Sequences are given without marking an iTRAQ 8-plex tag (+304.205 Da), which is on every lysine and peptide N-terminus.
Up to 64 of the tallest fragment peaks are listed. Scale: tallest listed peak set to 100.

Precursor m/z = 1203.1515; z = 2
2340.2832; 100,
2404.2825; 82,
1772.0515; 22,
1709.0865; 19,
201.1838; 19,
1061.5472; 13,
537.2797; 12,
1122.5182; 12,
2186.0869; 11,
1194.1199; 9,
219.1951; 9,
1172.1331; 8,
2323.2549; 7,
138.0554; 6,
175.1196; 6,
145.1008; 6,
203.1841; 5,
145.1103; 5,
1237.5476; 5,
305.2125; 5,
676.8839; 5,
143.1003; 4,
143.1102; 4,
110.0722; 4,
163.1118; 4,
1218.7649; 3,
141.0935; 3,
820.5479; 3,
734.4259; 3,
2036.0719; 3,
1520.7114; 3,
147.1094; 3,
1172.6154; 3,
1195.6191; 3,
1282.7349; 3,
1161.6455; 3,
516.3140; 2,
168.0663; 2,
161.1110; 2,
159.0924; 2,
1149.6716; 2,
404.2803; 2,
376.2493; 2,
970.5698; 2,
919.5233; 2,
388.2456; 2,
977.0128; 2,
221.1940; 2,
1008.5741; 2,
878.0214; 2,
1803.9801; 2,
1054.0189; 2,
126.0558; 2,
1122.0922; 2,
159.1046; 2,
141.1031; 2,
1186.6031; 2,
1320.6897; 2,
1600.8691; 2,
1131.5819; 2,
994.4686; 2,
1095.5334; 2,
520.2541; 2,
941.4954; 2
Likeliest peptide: M[Oxidation]KGLIDEVNQDFTNR as its M+1 isotope (prob. 0.80)
Observed mass: 2404.288 Da (M+1 peak)
Assignments:
175.1196 → y1
305.2125 → intact tag
520.2541 → y4-NH3
537.2797 → y4
820.5479 → b2-CH4SO
977.0128 → y14++
1122.5182 → y9
1194.1199 → p-NH3++
1218.7649 → b6-CH4SO
1237.5476 → y10
2404.2825 → p

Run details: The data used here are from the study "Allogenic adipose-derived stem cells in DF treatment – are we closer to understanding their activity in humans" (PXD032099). The sample was taken from Homo sapiens. Sample conditions: material: wound scraping; clinical group: neuropathic diabetic foot ulcer. Digested with trypsin. The spectra were recorded on Q Exactive. Charge deconvolution was applied to those fragments whose charge was readable.